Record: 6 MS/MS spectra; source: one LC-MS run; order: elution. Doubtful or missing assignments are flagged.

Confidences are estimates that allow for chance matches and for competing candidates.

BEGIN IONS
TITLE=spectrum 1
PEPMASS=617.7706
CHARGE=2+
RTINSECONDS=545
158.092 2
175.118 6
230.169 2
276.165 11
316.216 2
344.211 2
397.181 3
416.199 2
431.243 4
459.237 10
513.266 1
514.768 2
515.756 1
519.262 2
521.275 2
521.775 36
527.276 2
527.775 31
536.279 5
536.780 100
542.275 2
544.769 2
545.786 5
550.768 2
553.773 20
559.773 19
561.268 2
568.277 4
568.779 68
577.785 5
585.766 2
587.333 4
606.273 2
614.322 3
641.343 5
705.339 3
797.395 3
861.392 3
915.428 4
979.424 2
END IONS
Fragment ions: {"y1": 175.12, "y2": 276.17, "b1": 344.21, "b2": 459.24, "b3": 606.27, "b4": 705.34, "y1-NH3": 158.09, "y7-H3PO4++": 397.18, "b3-CH4SO": 542.28, "b4-CH4SO": 641.34, "b6-H3PO4": 861.39, "a1": 316.22, "a2": 431.24, "parent-H3PO4++": 568.78, "parent-CH4SO++": 585.77, "tag ion": 230.17}
Shortlist:
1. (tmt)-NDM(ox)VSS(ph)TR	60%
2. (tmt)-NDM(ox)VS(ph)STR	40%
Positional isomers that this scan does not fully resolve.
Protein match: Riboflavin biosynthesis protein (CA_C1806, Q97I47)
Protein positions: 158-165
Organism: Clostridium acetobutylicum

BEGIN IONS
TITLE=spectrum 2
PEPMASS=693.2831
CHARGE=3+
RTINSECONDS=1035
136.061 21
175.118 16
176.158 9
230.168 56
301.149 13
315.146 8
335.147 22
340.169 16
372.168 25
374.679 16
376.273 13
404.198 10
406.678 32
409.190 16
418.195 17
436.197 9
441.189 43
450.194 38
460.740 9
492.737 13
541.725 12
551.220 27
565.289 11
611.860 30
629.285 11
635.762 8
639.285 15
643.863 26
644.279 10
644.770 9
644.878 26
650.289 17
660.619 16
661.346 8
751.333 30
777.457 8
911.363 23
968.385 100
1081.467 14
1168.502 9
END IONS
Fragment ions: {"y1": 175.12, "y2": 335.15, "y4": 551.22, "y5": 650.29, "y6": 751.33, "y7": 911.36, "y8": 968.39, "y9": 1081.47, "y10": 1168.50, "b3": 629.29, "b3++": 315.15, "b4++": 372.17, "b3-CH4SO": 565.29, "b5-H3PO4++": 406.68, "b6-H3PO4++": 450.19, "parent-H3PO4+++": 660.62, "tag ion": 230.17}
Shortlist:
1. (tmt)-M(ox)DHNS(ph)SIGC(cam)TVSEC(cam)R	95%
PTMs: a TMT 6/10/11-plex tag on the N-terminus, oxidation on M1, phosphorylation on S5, carbamidomethylation on C9 and carbamidomethylation on C14
Molecular formula: C74[13C]4H130N24[15N]O33PS3
Theoretical neutral mass: 2076.8267 Da
Precursor mass error: +0.4 ppm
Cleavages seen: 11 of 14
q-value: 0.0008
Protein match: DUF1540 domain-containing protein (CA_C3540, Q97DD8)
Protein positions: 1-15
Organism: Clostridium acetobutylicum

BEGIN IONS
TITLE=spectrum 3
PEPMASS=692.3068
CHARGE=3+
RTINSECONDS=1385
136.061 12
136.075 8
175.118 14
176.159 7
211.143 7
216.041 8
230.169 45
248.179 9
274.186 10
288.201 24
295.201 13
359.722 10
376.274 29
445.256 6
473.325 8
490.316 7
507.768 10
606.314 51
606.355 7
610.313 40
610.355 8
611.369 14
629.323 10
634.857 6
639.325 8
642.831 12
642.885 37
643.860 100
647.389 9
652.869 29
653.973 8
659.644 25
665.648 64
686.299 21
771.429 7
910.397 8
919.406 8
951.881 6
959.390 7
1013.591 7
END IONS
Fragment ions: {"y1": 175.12, "y3++": 295.20, "y4++": 359.72, "y6++": 445.26, "y9-H3PO4++": 642.83, "parent-H3PO4+++": 659.64, "parent-H2O+++": 686.30, "imm Y": 136.08, "imm Y(ph)": 216.04, "tag ion": 230.17}
Shortlist:
1. (tmt)-GY(ph)YS(ph)YYGNEGK(tmt)R	20%
2. (tmt)-GYY(ph)S(ph)YYGNEGK(tmt)R	15%
3. (tmt)-GY(ph)Y(ph)SYYGNEGK(tmt)R	15%
4. (tmt)-GYY(ph)SYY(ph)GNEGK(tmt)R	10%
Positional isomers that this scan does not fully resolve.

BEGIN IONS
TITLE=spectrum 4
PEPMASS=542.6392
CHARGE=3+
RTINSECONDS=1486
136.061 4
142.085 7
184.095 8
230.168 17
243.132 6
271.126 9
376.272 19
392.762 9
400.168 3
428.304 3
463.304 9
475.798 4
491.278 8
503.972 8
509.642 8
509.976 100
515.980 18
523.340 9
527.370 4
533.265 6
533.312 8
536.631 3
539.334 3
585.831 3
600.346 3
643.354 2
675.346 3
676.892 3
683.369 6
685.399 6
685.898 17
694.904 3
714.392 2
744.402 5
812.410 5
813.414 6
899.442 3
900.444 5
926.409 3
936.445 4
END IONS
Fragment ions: {"y1": 376.27, "y2": 463.30, "b2": 428.30, "b3": 527.37, "b5++": 392.76, "y5-H3PO4": 744.40, "y9-H3PO4++": 600.35, "b7-H3PO4++": 475.80, "b8-H3PO4++": 533.31, "parent-H3PO4+++": 509.98, "parent-H2O+++": 536.63, "tag ion": 230.17}
Shortlist:
1. (tmt)-VVVTRPS(ph)DSK(tmt)	98%
PTMs: a TMT 6/10/11-plex tag on the N-terminus, phosphorylation on S7 and a TMT 6/10/11-plex tag on K10
Molecular formula: C62[13C]8H123N16[15N]2O23P
Theoretical neutral mass: 1624.8955 Da
Precursor mass error: +0.2 ppm
Cleavages seen: 5 of 9
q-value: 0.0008
Protein match: Large ribosomal subunit protein uL6 (rplF, Q97EJ3)
Protein positions: 51-60
Organism: Clostridium acetobutylicum

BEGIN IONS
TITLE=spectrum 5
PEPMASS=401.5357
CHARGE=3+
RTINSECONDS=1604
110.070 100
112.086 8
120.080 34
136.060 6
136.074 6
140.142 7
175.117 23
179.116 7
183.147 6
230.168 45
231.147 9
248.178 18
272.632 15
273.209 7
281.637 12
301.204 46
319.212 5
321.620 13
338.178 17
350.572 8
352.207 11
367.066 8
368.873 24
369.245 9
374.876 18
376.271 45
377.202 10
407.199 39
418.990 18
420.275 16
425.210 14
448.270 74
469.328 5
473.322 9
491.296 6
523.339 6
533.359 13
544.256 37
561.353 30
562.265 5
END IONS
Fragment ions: {"y1": 175.12, "y2": 338.18, "y4++": 321.62, "b1": 301.20, "b2": 448.27, "b3": 561.35, "y3-H3PO4": 407.20, "y4-H3PO4": 544.26, "y4-H3PO4++": 272.63, "a1": 273.21, "a2": 420.28, "a3": 533.36, "parent-H3PO4+++": 368.87, "imm H": 110.07, "imm R-NH3": 112.09, "imm F": 120.08, "imm Y": 136.07, "tag ion": 230.17}
Shortlist:
1. (tmt)-AFIHS(ph)YR	99%
PTMs: a TMT 6/10/11-plex tag on the N-terminus and phosphorylation on S5
Molecular formula: C50[13C]4H81N13[15N]O15P
Theoretical neutral mass: 1201.5848 Da
Precursor mass error: +0.4 ppm
Cleavages seen: 5 of 6
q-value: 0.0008
Protein match: Serine protein kinase (PrkA protein), P-loop containing (prkA, Q97LI2)
Protein positions: 494-500
Organism: Clostridium acetobutylicum

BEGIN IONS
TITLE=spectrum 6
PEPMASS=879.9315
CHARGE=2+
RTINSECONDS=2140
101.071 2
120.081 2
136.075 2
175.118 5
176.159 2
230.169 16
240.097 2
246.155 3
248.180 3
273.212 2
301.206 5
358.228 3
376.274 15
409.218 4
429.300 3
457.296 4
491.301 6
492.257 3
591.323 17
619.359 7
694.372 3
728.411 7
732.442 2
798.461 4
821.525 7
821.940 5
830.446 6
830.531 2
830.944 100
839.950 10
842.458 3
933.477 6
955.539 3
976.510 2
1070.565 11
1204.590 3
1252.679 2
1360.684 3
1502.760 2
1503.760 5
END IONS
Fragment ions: {"y1": 175.12, "y2": 246.16, "y3": 409.22, "b1": 301.21, "b2": 358.23, "b3": 457.30, "b6": 728.41, "b7": 842.46, "b8": 955.54, "b9": 1070.57, "y4-H3PO4": 492.26, "y5-H3PO4": 591.32, "y8-H3PO4": 933.48, "y11-H3PO4": 1204.59, "y13-H3PO4": 1360.68, "b11-H3PO4": 1252.68, "a1": 273.21, "a3": 429.30, "parent-H3PO4++": 830.94, "imm Y": 136.08, "tag ion": 230.17}
Shortlist:
1. (tmt)-AGVGVDNIDVT(ph)YAR	99%
PTMs: a TMT 6/10/11-plex tag on the N-terminus and phosphorylation on T11
Molecular formula: C70[13C]4H121N19[15N]O27P
Theoretical neutral mass: 1757.8552 Da
Precursor mass error: -3.8 ppm
Cleavages seen: 10 of 13
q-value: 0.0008
Protein match: D-3-phosphoglycerate dehydrogenase (serA, Q97N23)
Protein positions: 74-87
Organism: Clostridium acetobutylicum

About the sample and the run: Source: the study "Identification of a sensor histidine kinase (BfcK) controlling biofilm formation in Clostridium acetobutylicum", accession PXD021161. Sample organism: Clostridium acetobutylicum. Phosphoproteomic comparison of Clostridium acetobutylicum strains, including a histidine kinase (bfcK) disruptant that loses biofilm formation, grown in P2 medium. Cells were sampled at 12 h (exponential) and 36 h (solventogenesis) and analysed by TMT-labelled proteomics and phosphoproteomics. Cells ground in liquid nitrogen, lysed in urea, trypsin digested, TMT labelled, high-pH reverse-phase fractionation, IMAC phosphopeptide enrichment, LC-MS/MS on Q Exactive. Experimental condition: medium: P2 fermentation medium. The peptides result from digestion with trypsin. Precursors were fragmented using HCD; instrument: Q Exactive.